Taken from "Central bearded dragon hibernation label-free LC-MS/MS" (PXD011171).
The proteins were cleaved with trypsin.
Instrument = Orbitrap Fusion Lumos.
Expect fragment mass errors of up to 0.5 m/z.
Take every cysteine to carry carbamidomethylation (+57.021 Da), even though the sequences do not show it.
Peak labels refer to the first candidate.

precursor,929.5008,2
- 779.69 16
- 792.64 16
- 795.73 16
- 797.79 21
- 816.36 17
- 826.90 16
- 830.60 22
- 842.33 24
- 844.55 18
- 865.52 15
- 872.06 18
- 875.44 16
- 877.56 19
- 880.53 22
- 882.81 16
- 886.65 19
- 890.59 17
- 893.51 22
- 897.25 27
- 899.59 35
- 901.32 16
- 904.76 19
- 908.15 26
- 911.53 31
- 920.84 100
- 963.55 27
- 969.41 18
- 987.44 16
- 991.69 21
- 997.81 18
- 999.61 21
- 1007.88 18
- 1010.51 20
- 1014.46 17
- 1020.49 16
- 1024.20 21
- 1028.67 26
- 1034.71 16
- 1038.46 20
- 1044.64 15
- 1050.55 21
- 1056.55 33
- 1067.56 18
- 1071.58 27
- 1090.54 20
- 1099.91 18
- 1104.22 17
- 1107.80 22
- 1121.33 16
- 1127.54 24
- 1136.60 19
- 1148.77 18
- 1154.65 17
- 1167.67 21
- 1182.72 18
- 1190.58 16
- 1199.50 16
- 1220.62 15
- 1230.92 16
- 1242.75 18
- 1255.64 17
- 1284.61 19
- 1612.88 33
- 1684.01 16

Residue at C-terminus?
R (arginine).

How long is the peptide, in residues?
Its length is 18 residues.

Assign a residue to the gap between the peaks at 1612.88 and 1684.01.
The gap comes to 71.13. The residue that fits is alanine (A), residue mass 71.04.

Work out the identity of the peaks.
y9 = 830.60, y11 = 1056.55, y12 = 1127.54, y13 = 1255.64, b8 = 899.59, b9 = 1028.67, b13 = 1284.61, b16 = 1612.88, b17 = 1684.01, b9-H2O = 1010.51, p-H2O^2 = 920.84

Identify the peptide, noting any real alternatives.
SRVFLQAPEAGGAKAEAR (99%)

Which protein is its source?
Neurabin-2 isoform X1 (PPP1R9B, A0A6J0TRQ9), residues 251 to 268.

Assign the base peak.
At m/z 920.84: p-H2O^2, corresponding to the whole peptide after loss of water.

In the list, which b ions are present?
b8, b9, b13, b16 and b17.